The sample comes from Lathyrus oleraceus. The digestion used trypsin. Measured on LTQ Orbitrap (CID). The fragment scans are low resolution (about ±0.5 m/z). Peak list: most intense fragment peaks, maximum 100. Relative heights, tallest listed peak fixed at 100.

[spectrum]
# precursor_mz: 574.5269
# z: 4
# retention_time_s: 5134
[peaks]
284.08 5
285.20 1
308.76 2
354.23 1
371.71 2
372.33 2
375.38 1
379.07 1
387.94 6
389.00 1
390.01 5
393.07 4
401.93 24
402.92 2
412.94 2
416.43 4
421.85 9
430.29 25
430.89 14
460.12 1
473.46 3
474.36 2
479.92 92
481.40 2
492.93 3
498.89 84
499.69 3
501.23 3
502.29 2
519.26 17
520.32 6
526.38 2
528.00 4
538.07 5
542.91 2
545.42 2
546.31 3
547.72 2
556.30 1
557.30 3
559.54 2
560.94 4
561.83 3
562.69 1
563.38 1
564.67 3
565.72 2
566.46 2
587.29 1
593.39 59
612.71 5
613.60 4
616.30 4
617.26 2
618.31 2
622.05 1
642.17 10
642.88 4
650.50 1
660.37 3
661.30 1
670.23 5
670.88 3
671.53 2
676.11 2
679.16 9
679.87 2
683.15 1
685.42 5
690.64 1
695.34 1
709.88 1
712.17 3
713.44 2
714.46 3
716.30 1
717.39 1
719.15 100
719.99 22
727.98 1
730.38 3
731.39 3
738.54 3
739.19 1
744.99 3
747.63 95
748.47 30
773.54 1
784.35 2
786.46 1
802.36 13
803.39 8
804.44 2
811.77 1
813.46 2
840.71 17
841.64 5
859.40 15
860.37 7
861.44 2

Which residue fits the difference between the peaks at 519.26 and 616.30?
The residue mass of proline (P) is 97.05, which matches the gap of 97.04.

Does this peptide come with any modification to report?
Modifications to report: none.

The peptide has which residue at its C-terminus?
That is histidine (H).

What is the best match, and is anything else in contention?
NKEFPWGPDGLFEVKEEHH, 99%

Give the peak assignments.
401.93 [b6^2+], 430.29 [b7^2+], 479.92 [y12^3+], 498.89 [y13^3+], 501.23 [b4-H2O], 519.26 [b4], 520.32 [b4 M+1], 593.39 [y15^3+], 616.30 [b5], 642.17 [y16^3+], 679.16 [y5 or y17-H2O^3+], 719.15 [y12^2+], 747.63 [y13^2+], 802.36 [b6], 803.39 [b6 M+1], 840.71 [y14^2+], 859.40 [b7], 860.37 [b7 M+1]

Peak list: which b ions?
b4, b5, b6 and b7.